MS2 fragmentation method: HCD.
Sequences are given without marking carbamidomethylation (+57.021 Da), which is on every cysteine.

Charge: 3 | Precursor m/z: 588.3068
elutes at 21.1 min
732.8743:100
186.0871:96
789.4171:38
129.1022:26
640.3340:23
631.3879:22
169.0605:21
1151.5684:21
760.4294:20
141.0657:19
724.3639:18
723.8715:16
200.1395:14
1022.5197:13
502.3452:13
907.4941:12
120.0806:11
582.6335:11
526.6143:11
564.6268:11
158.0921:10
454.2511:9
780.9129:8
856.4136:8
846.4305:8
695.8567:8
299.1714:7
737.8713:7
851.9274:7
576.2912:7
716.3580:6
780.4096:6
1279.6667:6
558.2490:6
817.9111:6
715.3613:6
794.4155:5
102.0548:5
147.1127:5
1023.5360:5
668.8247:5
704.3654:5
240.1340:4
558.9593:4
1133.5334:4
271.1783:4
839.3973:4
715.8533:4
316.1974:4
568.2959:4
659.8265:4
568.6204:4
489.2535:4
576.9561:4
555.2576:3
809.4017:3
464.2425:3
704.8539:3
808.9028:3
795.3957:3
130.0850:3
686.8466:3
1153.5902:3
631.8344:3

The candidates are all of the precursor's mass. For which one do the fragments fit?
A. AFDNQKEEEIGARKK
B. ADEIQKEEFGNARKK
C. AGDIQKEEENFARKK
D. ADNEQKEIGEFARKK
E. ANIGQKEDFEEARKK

Final answer: E, ANIGQKEDFEEARKK. b and y ion matches: 4 for A, 4 for B, 5 for C, 4 for D and 20 for E.

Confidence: confident, 99%
Ions assigned:
m/z 102.0548: Imm-E
m/z 120.0806: Imm-F
m/z 129.1022: y1-18
m/z 130.0850: y1-17
m/z 147.1127: y1
m/z 158.0921: a2
m/z 169.0605: b2-17
m/z 186.0871: b2
m/z 271.1783: a3
m/z 299.1714: b3
m/z 316.1974: y5(2+)
m/z 454.2511: y7(2+)
m/z 502.3452: y4
m/z 526.6143: y13(3+)
m/z 558.2490: b10-17(2+)
m/z 564.6268: y14(3+)
m/z 576.2912: y9(2+)
m/z 582.6335: p-17(3+)
m/z 631.3879: y5
m/z 640.3340: y10(2+)
m/z 695.8567: y11-17(2+)
m/z 704.3654: y11(2+)
m/z 723.8715: y12-18(2+)
m/z 724.3639: b7-17
m/z 732.8743: y12(2+)
m/z 760.4294: y6
m/z 780.4096: y13-18(2+)
m/z 780.9129: y13-18(2+) M+1
m/z 789.4171: y13(2+)
m/z 808.9028: b14(2+)
m/z 809.4017: b14(2+) M+1
m/z 846.4305: y14(2+)
m/z 856.4136: b8
m/z 907.4941: y7
m/z 1022.5197: y8
m/z 1151.5684: y9
m/z 1279.6667: y10